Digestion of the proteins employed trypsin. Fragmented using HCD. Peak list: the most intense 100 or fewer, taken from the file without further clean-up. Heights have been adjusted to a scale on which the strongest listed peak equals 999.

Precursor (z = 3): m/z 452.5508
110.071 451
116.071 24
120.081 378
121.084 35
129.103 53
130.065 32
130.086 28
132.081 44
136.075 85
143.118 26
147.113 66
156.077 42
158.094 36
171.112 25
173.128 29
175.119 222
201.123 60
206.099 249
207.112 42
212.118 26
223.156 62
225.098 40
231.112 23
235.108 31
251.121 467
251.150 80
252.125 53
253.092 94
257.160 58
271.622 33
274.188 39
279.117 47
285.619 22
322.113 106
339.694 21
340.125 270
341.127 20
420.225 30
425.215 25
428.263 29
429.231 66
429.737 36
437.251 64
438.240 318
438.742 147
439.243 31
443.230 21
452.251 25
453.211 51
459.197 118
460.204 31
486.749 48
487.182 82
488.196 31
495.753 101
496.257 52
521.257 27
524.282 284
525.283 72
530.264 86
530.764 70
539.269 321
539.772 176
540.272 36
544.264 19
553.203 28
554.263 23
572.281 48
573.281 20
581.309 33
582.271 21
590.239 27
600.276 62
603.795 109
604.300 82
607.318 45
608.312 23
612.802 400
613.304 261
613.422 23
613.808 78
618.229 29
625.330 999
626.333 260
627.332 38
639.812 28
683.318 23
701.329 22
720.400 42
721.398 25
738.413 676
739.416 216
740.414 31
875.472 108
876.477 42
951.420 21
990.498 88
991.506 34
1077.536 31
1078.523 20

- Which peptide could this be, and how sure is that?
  {"MFSDHLTSYVR": "99%"}

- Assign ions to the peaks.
  110.071 [immonium H] | 120.081 [immonium F] | 121.084 [immonium F M+1] | 136.075 [immonium Y] | 158.094 [y1-NH3] | 175.119 [y1] | 207.112 [FS-CO internal] | 223.156 [HL-CO internal] | 225.098 [DH-CO internal] | 235.108 [FS internal] | 251.121 [a2] | 251.150 [HL internal] | 252.125 [a2 M+1] | 253.092 [DH internal] | 257.160 [y2-NH3] | 274.188 [y2] | 279.117 [b2] | 322.113 [SDH-H2O internal] | 340.125 [SDH internal] | 341.127 [SDH internal M+1] | 420.225 [y3-NH3] | 429.231 [y7-H2O++] | 437.251 [y3] | 438.240 [y7++] | 438.742 [y7++ M+1] | 439.243 [y7++ M+2] | 453.211 [SDHL internal] | 486.749 [y8-H2O++] | 495.753 [y8++] | 496.257 [y8++ M+1] | 524.282 [y4] | 525.283 [y4 M+1] | 530.264 [y9-H2O++] | 530.764 [y9-H2O++ M+1] | 539.269 [y9++] | 539.772 [y9++ M+1] | 540.272 [y9++ M+2] | 590.239 [a5] | 603.795 [y10-H2O++] | 604.300 [y10-H2O++ M+1] | 607.318 [y5-H2O] | 612.802 [y10++] | 613.304 [y10++ M+1] | 613.808 [y10++ M+2] | 618.229 [b5] | 625.330 [y5] | 626.333 [y5 M+1] | 627.332 [y5 M+2] | 720.400 [y6-H2O] | 721.398 [y6-H2O M+1] | 738.413 [y6] | 739.416 [y6 M+1] | 740.414 [y6 M+2] | 875.472 [y7] | 876.477 [y7 M+1] | 990.498 [y8] | 991.506 [y8 M+1] | 1077.536 [y9]